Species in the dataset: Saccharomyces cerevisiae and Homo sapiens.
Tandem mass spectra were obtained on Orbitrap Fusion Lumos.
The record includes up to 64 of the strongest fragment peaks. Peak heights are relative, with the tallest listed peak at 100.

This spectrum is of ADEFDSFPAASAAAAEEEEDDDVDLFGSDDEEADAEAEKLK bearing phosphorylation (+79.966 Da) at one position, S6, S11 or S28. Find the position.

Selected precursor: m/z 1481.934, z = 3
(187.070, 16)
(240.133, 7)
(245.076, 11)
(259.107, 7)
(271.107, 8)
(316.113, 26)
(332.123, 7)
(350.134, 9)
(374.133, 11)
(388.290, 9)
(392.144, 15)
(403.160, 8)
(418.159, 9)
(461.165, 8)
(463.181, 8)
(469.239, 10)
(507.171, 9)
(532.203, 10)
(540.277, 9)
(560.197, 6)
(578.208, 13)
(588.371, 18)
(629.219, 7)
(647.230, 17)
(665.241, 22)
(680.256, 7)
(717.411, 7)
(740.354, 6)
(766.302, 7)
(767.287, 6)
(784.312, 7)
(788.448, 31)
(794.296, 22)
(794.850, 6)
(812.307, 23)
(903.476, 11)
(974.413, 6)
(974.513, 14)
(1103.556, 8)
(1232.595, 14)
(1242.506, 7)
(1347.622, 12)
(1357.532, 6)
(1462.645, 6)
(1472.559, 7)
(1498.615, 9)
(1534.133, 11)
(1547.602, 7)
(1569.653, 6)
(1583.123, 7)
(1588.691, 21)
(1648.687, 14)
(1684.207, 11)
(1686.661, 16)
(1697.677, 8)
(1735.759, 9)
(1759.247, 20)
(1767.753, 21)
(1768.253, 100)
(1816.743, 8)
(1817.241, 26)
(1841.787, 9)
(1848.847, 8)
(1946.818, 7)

With the modification on S28 there is a fit to y15 at 1686.661 and y17 at 1946.818; with it on S11 there is not. Compatible with b6 at 665.241, b7 at 812.307 and y15 at 1686.661: S28. Not compatible: S6. The modification is assigned to S28: ADEFDSFPAASAAAAEEEEDDDVDLFGS[Phospho]DDEEADAEAEKLK.

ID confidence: 99%
Interpreted peaks: 388.290: y3, 588.371: y5, 717.411: y6, 788.448: y7, 903.476: y8, 974.513: y9, 1103.556: y10, 1232.595: y11, 1347.622: y12, 1462.645: y13, 1686.661: y15, 1946.818: y17, 1816.743: y34^2, 187.070: b2, 316.113: b3, 463.181: b4, 578.208: b5, 665.241: b6, 812.307: b7, 1588.691: y15-H3PO4, 794.850: y15-H3PO4^2, 1735.759: y16-H3PO4, 1848.847: y17-H3PO4, 1767.753: y34-H3PO4^2, 560.197: b5-H2O, 647.230: b6-H2O, 794.296: b7-H2O, 784.312: a7, 240.133: internal PAA, 245.076: internal DE, 332.123: internal FDS-H2O, 350.134: internal FDS, 374.133: internal DEF-H2O, 392.144: internal DEF, 469.239: internal PAASAA, 507.171: internal DEFD, 1817.241: y34^2 M+1